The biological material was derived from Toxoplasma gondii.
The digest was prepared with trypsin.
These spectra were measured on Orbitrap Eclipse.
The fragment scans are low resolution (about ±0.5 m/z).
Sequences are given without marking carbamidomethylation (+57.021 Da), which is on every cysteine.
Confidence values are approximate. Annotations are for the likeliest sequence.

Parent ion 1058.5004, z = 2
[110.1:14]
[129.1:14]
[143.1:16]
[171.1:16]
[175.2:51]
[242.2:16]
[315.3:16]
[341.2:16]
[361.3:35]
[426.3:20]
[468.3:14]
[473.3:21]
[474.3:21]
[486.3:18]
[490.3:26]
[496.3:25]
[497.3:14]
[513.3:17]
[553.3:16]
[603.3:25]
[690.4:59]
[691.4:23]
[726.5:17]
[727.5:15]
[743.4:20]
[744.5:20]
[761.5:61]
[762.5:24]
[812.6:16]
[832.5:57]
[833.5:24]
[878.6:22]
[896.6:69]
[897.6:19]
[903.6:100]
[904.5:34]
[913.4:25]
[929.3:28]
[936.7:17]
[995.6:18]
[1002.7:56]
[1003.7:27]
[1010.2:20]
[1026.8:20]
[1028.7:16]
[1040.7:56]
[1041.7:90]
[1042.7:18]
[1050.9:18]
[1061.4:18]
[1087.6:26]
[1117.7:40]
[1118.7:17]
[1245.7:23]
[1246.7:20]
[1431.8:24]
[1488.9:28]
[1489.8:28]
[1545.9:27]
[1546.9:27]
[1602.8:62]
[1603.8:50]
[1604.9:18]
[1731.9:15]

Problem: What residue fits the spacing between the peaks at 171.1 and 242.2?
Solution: The gap comes to 71.1. The residue that fits is alanine (A), residue mass 71.0.

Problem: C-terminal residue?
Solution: Arginine, symbol R.

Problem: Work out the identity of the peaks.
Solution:
| m/z | ion |
|---|---|
| 143.1 | a2 |
| 171.1 | b2 |
| 175.2 | y1 |
| 242.2 | b3 |
| 361.3 | y3 |
| 426.3 | b6-NH3 |
| 473.3 | y4-NH3 |
| 486.3 | a7 |
| 490.3 | y4 |
| 496.3 | b7-H2O |
| 553.3 | b8-H2O |
| 603.3 | y5 |
| 690.4 | y6 |
| 691.4 | y6 iso1 |
| 743.4 | y7-H2O |
| 744.5 | y7-NH3 |
| 761.5 | y7 |
| 762.5 | y7 iso1 |
| 832.5 | y8 |
| 833.5 | y8 iso1 |
| 903.6 | y9 |
| 904.5 | y9 iso1 |
| 1002.7 | y10 |
| 1003.7 | y10 iso1 |
| 1117.7 | y11 |
| 1118.7 | y11 iso1 |
| 1245.7 | y12 |
| 1246.7 | y12 iso1 |
| 1431.8 | y14 |
| 1488.9 | y15 |
| 1489.8 | y15 iso1 |
| 1545.9 | y16 |
| 1546.9 | y16 iso1 |
| 1602.8 | y17 |
| 1603.8 | y17 iso1 |

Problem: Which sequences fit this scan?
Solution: GLAGSGAGGGGEQDVAAASLEGER
Estimated confidence: 0.99
Other possibilities: nothing close

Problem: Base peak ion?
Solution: At m/z 903.6: y9, corresponding to the last 9 residues (AAASLEGER), charge 1+.

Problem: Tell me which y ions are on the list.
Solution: y1, y3, y4, y5, y6, y7, y8, y9, y10, y11, y12, y14, y15, y16 and y17.

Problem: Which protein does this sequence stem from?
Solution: Autophagy protein 5 (TGME49_230860, A0A125YY16), residues 620 to 643.